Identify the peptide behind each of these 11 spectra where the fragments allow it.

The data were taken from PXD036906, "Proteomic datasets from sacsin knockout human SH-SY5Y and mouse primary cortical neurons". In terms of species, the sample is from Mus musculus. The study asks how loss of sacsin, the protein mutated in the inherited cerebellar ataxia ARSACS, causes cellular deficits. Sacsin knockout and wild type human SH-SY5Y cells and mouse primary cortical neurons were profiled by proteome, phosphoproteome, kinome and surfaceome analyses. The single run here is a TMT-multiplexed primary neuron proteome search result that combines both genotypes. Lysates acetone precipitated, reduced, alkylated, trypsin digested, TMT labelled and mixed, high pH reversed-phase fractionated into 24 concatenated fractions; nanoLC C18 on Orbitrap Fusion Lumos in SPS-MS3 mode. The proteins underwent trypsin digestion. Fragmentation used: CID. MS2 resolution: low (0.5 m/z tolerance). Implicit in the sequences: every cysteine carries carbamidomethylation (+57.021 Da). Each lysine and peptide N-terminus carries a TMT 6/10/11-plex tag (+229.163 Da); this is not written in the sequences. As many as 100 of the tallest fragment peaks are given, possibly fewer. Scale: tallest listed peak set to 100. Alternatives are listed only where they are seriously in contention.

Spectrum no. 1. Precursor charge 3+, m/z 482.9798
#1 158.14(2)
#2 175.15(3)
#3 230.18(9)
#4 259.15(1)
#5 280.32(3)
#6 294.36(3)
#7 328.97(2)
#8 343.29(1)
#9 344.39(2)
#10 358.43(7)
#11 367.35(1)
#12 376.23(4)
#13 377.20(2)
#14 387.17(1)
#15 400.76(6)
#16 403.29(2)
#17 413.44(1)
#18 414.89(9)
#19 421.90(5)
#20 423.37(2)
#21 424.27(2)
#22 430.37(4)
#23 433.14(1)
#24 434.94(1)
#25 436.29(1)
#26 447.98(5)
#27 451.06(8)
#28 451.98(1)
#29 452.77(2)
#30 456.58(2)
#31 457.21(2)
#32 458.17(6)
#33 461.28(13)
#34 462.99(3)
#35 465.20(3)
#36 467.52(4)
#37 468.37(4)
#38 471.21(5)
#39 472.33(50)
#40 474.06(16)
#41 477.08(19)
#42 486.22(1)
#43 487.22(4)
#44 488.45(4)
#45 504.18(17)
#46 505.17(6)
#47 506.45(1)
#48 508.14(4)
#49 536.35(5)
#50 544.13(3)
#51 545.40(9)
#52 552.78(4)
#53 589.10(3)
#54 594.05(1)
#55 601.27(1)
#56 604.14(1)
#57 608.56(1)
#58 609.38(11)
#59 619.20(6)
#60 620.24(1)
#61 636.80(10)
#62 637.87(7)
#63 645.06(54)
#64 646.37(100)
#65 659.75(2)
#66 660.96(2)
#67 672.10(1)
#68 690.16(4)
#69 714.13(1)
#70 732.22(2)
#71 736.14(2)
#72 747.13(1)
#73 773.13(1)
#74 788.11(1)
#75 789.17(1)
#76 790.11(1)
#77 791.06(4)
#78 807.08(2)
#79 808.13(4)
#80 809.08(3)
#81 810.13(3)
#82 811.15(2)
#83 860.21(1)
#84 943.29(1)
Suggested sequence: QLKDAGK (confidence 0.90)
Modifications: only the fixed ones
Calculated mass: 1445.9174 Da
Precursor mass error: +0.1 ppm
Cleavages seen: 5 of 6
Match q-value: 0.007
Protein match: 5'-nucleotidase domain-containing protein 1 (Nt5dc1, Q8C5P5)
Fragment matches: y1 = 376.23, b3^2 = 414.89, b2 = 471.21, b4^2 = 472.33, p-H2O^3 = 477.08, y3-NH3 = 487.22, y3 = 504.18, y3+i = 505.17, y6^2 = 545.40, y4 = 619.20, y4+i = 620.24

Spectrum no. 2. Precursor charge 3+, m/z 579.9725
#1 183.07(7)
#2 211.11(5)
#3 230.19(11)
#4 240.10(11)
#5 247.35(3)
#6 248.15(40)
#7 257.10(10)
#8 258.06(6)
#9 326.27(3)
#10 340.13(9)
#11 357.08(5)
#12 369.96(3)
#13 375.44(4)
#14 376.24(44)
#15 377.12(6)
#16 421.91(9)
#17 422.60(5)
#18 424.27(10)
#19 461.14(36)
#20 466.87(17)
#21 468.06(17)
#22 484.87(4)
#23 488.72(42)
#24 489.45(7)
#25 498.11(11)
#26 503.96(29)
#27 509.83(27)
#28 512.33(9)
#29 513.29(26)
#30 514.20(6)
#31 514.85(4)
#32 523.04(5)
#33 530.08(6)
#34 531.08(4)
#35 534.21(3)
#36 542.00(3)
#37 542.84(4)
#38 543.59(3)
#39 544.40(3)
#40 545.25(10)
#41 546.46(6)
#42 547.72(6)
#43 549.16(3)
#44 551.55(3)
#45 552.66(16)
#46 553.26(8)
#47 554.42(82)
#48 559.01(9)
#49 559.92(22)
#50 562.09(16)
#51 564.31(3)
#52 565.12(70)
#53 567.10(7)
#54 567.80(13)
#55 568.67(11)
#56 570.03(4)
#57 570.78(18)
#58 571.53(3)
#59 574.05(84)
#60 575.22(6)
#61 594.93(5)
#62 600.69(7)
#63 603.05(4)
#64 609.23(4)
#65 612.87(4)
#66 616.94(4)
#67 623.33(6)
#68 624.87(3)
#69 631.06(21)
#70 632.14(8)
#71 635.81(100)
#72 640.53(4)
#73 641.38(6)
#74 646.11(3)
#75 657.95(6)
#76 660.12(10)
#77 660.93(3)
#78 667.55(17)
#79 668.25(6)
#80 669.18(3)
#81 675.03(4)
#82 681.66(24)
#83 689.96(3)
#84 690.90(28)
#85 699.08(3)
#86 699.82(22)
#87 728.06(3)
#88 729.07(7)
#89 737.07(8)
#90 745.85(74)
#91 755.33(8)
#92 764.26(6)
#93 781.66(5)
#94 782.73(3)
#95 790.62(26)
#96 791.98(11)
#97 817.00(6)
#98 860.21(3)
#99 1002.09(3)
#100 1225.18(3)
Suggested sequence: not identified

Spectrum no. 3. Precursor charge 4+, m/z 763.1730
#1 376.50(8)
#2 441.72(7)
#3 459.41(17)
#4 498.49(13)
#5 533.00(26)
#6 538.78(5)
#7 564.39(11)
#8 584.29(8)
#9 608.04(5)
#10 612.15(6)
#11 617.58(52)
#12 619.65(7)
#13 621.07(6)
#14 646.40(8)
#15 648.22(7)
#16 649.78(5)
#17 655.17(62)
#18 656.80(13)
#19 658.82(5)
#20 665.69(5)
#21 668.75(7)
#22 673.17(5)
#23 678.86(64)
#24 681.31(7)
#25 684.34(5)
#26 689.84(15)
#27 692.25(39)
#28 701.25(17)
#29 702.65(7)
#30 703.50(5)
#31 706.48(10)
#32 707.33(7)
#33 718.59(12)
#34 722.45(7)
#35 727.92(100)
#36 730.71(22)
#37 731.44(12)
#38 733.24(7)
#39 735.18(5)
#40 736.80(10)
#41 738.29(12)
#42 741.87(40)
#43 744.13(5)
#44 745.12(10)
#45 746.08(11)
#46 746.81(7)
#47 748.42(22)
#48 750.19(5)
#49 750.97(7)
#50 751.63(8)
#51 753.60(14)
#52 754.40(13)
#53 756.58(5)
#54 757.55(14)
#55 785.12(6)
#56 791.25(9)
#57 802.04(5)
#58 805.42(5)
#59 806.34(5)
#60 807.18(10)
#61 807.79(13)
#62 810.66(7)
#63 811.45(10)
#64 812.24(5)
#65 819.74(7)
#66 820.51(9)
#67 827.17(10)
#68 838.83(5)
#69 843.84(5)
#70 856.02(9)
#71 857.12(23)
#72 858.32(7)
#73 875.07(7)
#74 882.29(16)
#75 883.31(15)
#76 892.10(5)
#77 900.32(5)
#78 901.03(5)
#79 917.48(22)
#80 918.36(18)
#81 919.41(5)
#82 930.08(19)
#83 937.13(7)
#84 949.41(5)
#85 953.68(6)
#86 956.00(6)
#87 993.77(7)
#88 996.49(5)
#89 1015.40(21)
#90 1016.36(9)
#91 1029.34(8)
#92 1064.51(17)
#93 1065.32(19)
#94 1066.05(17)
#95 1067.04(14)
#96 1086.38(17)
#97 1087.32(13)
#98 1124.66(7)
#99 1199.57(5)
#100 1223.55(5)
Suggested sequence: no confident match

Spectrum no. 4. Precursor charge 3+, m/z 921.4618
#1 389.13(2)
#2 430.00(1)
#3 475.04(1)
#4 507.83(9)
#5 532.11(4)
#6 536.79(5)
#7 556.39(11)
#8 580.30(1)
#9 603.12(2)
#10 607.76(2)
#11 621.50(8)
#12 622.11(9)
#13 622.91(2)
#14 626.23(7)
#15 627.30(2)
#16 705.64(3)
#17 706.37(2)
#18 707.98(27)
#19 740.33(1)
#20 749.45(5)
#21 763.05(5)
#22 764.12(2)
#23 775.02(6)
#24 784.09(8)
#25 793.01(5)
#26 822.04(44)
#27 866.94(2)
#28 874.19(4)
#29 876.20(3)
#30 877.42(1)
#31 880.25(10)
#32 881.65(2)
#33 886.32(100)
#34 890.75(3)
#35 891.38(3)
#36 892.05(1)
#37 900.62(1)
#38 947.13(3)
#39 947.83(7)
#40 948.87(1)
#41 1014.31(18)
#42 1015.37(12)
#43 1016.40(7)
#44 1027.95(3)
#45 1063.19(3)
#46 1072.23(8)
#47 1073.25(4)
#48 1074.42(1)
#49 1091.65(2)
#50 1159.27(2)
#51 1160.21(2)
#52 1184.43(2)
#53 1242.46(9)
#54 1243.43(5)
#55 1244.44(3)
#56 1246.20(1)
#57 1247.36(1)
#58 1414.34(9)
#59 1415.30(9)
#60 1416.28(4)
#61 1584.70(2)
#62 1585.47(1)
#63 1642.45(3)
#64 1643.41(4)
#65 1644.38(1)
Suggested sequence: unknown

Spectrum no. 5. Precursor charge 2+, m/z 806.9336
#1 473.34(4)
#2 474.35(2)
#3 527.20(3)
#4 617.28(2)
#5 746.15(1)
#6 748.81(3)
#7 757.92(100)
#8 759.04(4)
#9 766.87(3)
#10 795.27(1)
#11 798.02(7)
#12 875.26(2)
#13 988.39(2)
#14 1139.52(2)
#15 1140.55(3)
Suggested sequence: DLS[Phospho]LEEIQK (confidence 0.90)
Modifications: phosphorylation on S3
Calculated mass: 1611.8526 Da
Precursor mass error: -0.0 ppm
Cleavages seen: 1 of 8
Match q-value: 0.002
Fragment matches: b3-H3PO4 = 527.20, y3 = 617.28, p-H3PO4^2 = 757.92, p-H2O^2 = 798.02, b8-H3PO4 = 1139.52

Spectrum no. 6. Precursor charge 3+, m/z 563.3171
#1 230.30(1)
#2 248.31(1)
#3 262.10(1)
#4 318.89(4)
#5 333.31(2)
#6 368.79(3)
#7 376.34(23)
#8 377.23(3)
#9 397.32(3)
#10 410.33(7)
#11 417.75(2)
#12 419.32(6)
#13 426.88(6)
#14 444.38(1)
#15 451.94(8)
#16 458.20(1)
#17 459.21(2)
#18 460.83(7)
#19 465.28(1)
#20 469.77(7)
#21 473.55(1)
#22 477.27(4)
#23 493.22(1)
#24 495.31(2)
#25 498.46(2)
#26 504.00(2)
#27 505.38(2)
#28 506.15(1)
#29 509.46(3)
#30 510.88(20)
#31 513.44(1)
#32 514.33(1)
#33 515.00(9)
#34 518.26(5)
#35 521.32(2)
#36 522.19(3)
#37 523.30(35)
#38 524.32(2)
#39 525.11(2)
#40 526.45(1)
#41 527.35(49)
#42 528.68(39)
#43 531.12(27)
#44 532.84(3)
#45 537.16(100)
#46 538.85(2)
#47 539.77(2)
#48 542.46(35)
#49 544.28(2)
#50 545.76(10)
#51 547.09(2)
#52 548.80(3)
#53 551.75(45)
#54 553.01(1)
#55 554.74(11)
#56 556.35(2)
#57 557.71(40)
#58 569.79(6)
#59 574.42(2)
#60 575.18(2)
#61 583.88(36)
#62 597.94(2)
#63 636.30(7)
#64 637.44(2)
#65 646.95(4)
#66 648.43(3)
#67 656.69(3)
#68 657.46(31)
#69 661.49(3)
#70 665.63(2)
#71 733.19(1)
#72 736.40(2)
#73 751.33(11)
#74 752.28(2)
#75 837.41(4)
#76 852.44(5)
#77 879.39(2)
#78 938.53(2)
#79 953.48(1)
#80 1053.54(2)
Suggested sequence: no peptide assigned

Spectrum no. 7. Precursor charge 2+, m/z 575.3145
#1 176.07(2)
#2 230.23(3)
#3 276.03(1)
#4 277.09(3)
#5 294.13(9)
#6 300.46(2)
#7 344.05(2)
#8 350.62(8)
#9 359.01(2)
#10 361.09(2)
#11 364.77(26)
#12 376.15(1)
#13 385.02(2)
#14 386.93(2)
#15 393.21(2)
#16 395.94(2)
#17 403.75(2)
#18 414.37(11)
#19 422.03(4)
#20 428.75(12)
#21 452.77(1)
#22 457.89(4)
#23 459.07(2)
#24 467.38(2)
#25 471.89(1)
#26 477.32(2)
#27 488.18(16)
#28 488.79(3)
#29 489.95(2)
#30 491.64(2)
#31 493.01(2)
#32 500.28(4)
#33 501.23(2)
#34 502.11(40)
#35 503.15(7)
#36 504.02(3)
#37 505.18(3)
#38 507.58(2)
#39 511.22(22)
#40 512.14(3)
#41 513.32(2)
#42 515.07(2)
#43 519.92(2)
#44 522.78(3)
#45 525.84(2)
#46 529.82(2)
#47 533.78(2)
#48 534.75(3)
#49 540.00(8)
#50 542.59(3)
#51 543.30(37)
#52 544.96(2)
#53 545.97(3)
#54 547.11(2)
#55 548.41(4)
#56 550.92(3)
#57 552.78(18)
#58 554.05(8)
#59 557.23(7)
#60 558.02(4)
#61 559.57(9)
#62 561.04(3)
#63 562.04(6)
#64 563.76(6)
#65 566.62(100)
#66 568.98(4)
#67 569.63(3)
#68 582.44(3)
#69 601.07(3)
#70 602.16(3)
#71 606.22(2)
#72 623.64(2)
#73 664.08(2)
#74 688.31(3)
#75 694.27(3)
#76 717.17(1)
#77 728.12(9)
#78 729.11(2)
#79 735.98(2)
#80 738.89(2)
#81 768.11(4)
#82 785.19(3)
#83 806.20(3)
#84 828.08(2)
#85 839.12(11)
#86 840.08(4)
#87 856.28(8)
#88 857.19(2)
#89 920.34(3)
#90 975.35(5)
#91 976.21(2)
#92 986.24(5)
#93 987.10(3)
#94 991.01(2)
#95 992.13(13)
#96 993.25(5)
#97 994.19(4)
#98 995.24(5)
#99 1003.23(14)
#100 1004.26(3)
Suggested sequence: NRVEGAFQ (confidence 0.65)
Fragment matches: y2 = 294.13, y3 = 364.77, y4 = 422.03, b6^2 = 428.75, b7^2 = 502.11, y5 = 550.92, b4 = 728.12, b4+i = 729.11, b5-NH3 = 768.11, b5 = 785.19, y7 = 806.20, b6-NH3 = 839.12, b6-NH3+i = 840.08, b6 = 856.28, b6+i = 857.19, b7-NH3 = 986.24, b7-NH3+i = 987.10, b7 = 1003.23, b7+i = 1004.26

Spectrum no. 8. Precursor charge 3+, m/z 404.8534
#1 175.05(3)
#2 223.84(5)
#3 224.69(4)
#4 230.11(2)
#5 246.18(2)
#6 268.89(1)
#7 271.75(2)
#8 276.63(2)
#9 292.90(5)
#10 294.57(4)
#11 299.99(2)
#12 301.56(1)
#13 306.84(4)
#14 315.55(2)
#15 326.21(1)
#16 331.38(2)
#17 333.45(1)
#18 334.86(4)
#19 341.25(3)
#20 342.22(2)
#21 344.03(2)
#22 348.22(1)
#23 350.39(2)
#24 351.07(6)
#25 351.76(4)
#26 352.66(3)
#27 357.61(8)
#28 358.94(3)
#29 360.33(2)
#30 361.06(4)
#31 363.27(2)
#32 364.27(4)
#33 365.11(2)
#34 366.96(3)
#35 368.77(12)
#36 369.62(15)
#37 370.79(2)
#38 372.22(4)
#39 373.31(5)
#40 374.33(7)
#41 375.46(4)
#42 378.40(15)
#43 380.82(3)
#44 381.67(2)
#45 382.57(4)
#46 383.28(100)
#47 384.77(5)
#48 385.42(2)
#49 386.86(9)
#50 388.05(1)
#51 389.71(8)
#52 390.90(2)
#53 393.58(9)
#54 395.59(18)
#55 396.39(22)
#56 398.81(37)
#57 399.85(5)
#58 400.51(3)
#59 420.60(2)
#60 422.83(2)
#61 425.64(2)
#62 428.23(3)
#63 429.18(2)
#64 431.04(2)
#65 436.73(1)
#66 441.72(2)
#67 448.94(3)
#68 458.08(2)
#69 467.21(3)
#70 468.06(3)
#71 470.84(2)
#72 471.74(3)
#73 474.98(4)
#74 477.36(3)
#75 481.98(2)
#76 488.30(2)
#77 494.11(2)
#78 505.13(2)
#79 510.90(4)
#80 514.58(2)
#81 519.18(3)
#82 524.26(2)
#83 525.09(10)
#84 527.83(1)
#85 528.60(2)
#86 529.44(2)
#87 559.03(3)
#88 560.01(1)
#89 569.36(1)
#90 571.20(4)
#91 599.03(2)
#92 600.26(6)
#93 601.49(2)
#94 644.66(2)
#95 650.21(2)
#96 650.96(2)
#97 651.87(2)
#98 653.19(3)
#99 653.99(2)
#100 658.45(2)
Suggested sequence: unknown

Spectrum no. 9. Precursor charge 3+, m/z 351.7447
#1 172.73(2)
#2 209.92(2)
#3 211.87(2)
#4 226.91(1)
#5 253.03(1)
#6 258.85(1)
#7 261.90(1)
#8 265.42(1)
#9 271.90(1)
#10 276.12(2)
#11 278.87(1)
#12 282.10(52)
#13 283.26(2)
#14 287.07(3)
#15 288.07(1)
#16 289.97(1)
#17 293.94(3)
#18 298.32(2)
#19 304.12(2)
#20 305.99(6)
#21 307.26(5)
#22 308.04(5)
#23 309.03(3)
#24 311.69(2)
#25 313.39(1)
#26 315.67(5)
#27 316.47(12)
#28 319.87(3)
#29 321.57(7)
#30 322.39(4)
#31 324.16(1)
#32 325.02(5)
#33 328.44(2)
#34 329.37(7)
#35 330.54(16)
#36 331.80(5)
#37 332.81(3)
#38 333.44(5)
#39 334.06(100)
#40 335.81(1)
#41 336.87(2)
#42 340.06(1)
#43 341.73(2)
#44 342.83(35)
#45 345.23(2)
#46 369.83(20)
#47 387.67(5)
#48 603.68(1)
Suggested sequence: unassigned

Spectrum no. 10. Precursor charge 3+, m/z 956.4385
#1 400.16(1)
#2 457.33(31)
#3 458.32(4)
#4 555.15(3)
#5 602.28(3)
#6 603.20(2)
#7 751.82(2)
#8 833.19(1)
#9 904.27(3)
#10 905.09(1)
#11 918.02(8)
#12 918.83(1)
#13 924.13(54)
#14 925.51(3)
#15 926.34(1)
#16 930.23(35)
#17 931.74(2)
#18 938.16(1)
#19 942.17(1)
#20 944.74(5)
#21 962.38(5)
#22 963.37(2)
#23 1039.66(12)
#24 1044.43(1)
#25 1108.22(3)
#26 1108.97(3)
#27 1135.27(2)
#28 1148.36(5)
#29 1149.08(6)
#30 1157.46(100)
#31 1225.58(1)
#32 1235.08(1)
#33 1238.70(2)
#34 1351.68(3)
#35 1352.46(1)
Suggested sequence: SGT[Phospho]PPRPGSVTNMQADECTATPQR (confidence 0.55) or S[Phospho]GTPPRPGSVTNMQADECTATPQR (confidence 0.30)
Protein match: Serine/arginine repetitive matrix protein 2 (Srrm2, Q8BTI8)
Fragment matches (first sequence): b3-H3PO4 = 457.33, b3-H3PO4+i = 458.32, b3 = 555.15, p-H3PO4^3 = 924.13, y8 = 962.38, y8+i = 963.37, y20^2 = 1108.22, y21^2 = 1157.46

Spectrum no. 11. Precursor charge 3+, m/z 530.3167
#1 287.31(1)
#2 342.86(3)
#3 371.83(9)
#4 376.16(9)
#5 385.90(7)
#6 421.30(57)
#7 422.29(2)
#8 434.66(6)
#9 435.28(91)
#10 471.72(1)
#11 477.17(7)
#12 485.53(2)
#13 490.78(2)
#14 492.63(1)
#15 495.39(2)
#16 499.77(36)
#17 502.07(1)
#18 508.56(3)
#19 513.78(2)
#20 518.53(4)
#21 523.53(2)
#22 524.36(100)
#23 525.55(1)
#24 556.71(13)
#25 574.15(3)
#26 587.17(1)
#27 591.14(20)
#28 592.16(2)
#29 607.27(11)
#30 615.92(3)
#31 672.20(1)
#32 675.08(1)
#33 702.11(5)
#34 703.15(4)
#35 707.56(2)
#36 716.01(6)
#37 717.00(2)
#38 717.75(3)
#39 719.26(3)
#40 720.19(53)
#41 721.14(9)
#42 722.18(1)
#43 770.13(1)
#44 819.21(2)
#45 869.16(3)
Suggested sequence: unassigned